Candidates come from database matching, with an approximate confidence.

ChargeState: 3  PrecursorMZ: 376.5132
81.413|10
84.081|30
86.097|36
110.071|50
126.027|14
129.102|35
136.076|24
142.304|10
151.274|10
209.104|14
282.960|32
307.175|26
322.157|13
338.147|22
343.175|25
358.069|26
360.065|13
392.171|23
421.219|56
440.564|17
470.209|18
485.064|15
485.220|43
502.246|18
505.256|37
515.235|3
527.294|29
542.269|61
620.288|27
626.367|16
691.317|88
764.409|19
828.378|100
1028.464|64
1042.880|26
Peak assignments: y3 at 392.171, y4 at 505.256, y5 at 620.288, y6 at 691.317, y7 at 828.378, y9 at 1028.464, y8-H2O++ at 470.209, int HA at 209.104, int AEH at 338.147, imm(L/I) at 86.097, imm(H) at 110.071
Peptide call: VAEHADIC[Carbamidomethyl]GR
ID confidence: almost certain, 99%
Formula: C45H74N16O16S | Monoisotopic mass: 1126.5189 Da | Bonds covered: 6 of 9
Probably mixed in: RADIAVHSMK (3+), giving b3 at 343.175, y4 at 502.246, b5 at 527.294, b6 at 626.367

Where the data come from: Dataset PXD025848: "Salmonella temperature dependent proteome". Biological source: Salmonella enterica subsp. enterica serovar Typhimurium str. 14028S. Experimental condition: strain: 14028s (NCTC 12023); genotype: wild type; material: whole cell lysate; treatment: growth temperature 20 °C; medium: LB medium. Digestion was done with trypsin. Instrument for these spectra: Q Exactive.